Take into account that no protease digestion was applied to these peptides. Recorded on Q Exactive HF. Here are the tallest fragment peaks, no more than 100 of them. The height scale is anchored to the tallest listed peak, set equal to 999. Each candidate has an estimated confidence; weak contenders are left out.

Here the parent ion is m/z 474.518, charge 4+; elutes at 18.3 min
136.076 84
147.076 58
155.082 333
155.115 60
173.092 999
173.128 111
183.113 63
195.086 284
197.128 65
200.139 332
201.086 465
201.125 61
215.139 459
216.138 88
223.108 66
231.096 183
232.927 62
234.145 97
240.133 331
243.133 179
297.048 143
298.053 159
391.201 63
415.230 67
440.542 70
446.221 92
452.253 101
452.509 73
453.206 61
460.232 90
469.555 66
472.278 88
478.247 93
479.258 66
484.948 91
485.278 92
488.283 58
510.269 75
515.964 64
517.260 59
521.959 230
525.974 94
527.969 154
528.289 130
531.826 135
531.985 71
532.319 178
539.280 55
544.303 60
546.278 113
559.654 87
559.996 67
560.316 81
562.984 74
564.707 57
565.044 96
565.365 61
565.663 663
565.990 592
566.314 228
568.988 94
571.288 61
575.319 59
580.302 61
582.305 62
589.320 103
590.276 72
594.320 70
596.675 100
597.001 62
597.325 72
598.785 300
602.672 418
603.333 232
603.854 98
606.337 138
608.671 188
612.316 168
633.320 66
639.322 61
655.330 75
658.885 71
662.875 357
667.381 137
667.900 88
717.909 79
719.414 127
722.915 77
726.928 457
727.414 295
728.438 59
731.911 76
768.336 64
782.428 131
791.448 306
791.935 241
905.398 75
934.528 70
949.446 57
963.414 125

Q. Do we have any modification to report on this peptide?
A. No.

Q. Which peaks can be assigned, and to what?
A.
y4: 478.247
y5: 606.337
y9^2+: 531.826
y11^2+: 662.875
y12^2+: 726.928
y12^3+: 484.948
y13^2+: 791.448
y13^3+: 527.969
y14^3+: 565.663
y15^3+: 608.671
b2: 201.086
b13^3+: 515.964
y2-18: 231.096
y4-18: 460.232
y5-17: 589.320
y12-18^2+: 717.909
y13-18^2+: 782.428
b10-17^2+: 580.302
a2: 173.092
y12^3+ iso1: 485.278

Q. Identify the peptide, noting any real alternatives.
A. AEIEKFDKSKLKKTET
Estimated probability: 0.99
Also possible: -